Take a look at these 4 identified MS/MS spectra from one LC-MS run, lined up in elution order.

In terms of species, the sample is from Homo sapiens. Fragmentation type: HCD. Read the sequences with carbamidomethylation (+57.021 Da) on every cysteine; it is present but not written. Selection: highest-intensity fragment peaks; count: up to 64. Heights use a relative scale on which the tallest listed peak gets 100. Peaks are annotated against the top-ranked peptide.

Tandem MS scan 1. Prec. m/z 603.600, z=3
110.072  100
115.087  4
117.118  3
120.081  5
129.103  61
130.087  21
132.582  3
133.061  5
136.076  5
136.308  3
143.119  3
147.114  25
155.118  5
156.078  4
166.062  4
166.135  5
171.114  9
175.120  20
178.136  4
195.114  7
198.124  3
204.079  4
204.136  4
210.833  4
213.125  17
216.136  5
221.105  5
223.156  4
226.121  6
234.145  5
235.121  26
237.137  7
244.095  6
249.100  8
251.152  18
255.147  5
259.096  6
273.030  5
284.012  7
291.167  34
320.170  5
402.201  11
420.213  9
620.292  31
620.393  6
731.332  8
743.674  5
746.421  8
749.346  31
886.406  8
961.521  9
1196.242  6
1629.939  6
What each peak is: y(1)+ at 147.114, y(2)+ at 234.145, y(3)+ at 291.167, y(4)+ at 420.213, y(6)+ at 620.292, y(7)+ at 749.346, y(8)+ at 886.406, y(1)-H2O+ at 129.103, y(1)-NH3+ at 130.087, y(2)-H2O+ at 216.136, y(4)-H2O+ at 402.201, y(7)-H2O+ at 731.332, internal VH at 237.137, internal QD at 244.095, internal EE at 259.096, immonium H at 110.072
Peptide candidates:
1) [Acetyl]-LHQQDCVHEAEEGSK (high, 90%)
Explained intensity: 59% | Measured neutral mass: 1807.778 Da

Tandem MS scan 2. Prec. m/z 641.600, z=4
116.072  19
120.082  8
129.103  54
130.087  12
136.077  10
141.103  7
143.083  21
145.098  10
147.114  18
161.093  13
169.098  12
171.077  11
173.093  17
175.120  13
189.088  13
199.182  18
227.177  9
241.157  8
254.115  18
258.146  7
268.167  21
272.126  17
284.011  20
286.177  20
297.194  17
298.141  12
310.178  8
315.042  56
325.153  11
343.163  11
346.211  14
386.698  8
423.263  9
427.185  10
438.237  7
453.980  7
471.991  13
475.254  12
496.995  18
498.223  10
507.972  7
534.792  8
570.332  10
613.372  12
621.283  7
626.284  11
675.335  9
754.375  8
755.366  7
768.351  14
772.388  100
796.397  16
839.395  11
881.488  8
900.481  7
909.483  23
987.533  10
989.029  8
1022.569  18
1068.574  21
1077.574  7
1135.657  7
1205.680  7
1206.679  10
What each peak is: y(1)+ at 147.114, y(3)+ at 346.211, y(4)+ at 475.254, y(6)+ at 675.335, y(7)+ at 772.388, y(7)++ at 386.698, y(8)+ at 900.481, y(10)+ at 1068.574, y(10)++ at 534.792, y(18)++ at 989.029, b(2)+ at 189.088, y(1)-H2O+ at 129.103, y(1)-NH3+ at 130.087, y(2)-NH3+ at 258.146, y(7)-H2O+ at 754.375, y(7)-NH3+ at 755.366, b(2)-H2O+ at 171.077, b(3)-H2O+ at 272.126, b(4)-H2O+ at 343.163, a(2)+ at 161.093, internal TAL-H2O at 268.167, internal TAL at 286.177, internal PAK at 297.194, internal PAE at 298.141, internal PAEE at 427.185, internal PAEEA at 498.223, internal PAEEAQ at 626.284
Peptide candidates:
1) STTALILEDRPANLPAKPAEEAQK (high, 90%)
Explained intensity: 49% | Measured neutral mass: 2562.371 Da

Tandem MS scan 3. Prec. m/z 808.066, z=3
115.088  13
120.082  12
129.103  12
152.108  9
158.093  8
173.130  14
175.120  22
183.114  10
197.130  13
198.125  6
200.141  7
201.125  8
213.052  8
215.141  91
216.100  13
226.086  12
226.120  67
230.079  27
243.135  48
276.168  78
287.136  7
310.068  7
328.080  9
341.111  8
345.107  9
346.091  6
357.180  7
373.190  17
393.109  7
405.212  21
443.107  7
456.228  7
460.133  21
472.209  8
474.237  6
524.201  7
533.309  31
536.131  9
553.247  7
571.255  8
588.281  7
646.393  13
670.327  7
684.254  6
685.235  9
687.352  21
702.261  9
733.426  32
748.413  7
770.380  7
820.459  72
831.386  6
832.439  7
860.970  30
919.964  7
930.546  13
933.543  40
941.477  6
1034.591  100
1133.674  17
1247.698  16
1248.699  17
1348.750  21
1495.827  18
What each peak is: y(1)+ at 175.120, y(2)+ at 276.168, y(3)+ at 405.212, y(4)+ at 533.309, y(5)+ at 646.393, y(6)+ at 733.426, y(7)+ at 820.459, y(8)+ at 933.543, y(9)+ at 1034.591, y(11)+ at 1247.698, y(12)+ at 1348.750, y(13)+ at 1495.827, y(13)++ at 748.413, y(15)++ at 860.970, b(2)+ at 243.135, b(3)+ at 357.180, b(4)+ at 472.209, b(6)+ at 702.261, y(1)-NH3+ at 158.093, b(6)-H2O+ at 684.254, b(6)-NH3+ at 685.235, a(2)+ at 215.141, internal VT-CO at 173.130, internal VT-H2O at 183.114, internal PQ-CO at 198.125, internal VT at 201.125, internal TN at 216.100, internal PQ at 226.120, internal ND at 230.079, internal NDD at 345.107, internal DDD at 346.091, internal PQF at 373.190, internal NDDD at 460.133, internal PQFT at 474.237, internal PQFTN at 588.281, internal PQFTNV at 687.352, immonium F at 120.082, y(11)+ isotope at 1248.699
Peptide candidates:
1) LENDDDPQFTNVTLSSIKETR (very high, 99%)
Explained intensity: 81% | Measured neutral mass: 2421.176 Da

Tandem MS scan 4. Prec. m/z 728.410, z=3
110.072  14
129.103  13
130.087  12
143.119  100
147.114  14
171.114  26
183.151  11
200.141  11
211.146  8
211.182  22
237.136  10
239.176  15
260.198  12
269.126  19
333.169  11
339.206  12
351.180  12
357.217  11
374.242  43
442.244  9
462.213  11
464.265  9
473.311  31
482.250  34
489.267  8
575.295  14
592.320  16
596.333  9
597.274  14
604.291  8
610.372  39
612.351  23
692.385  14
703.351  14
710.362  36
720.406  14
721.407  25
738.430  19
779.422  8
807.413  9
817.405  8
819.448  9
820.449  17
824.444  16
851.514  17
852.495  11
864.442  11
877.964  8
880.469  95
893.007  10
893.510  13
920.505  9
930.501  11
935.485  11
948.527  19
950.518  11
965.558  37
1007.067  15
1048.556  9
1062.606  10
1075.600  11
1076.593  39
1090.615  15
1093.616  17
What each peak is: y(1)+ at 147.114, y(2)+ at 260.198, y(3)+ at 374.242, y(4)+ at 473.311, y(5)+ at 610.372, y(6)+ at 738.430, y(7)+ at 851.514, y(8)+ at 965.558, y(9)+ at 1093.616, y(16)++ at 893.007, y(17)++ at 950.518, y(18)++ at 1007.067, b(2)+ at 171.114, b(6)+ at 612.351, b(9)+ at 880.469, b(10)++ at 489.267, b(11)+ at 1090.615, y(1)-H2O+ at 129.103, y(1)-NH3+ at 130.087, y(3)-NH3+ at 357.217, y(6)-NH3+ at 721.407, y(8)-NH3+ at 948.527, y(9)-NH3+ at 1076.593, a(2)+ at 143.119, a(11)+ at 1062.606, internal PL-CO at 183.151, internal PL at 211.146, internal HV at 237.136, internal PGN at 269.126, internal PLQ at 339.206, internal HVN at 351.180, internal LDGR at 442.244, internal HVNL at 464.265, immonium H at 110.072, y(16)++ isotope at 893.510
Peptide candidates:
1) GILDGRPGNPLQNLQHVNLK (very high, 99%)
Explained intensity: 67% | Measured neutral mass: 2182.208 Da